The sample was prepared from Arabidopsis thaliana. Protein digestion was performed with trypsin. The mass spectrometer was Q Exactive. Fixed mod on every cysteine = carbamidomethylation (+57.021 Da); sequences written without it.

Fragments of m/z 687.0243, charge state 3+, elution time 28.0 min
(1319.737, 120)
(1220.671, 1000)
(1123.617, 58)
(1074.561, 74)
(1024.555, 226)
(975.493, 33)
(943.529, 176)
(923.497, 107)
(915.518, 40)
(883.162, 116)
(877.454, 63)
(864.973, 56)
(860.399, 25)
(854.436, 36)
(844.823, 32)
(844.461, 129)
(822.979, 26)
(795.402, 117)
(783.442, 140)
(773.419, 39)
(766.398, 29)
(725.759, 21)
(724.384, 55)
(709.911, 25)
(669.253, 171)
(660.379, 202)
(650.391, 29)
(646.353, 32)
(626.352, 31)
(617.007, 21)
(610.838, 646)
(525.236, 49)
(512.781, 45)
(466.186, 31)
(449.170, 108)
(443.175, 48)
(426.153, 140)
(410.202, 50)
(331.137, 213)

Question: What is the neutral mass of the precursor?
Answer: 2058.051 Da. Working: subtract the proton mass 1.00728 from the m/z, then multiply by 3.

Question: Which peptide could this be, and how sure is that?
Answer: TNDYFVVPVTKAEFAVMK (0.99)

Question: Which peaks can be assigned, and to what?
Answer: y9++ = 512.781, internal DYFV = 525.236, y11++ = 610.838, internal PVTKAE = 626.352, y12++ = 660.379, y13++ = 709.911, y14++ = 783.442, y7 = 795.402, y15++ = 864.973, y8 = 923.497, y9 = 1024.555, y10 = 1123.617, y11 = 1220.671, y12 = 1319.737

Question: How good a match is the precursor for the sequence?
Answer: Using the theoretical m/z of 687.0238, one obtains an error of +0.7 ppm.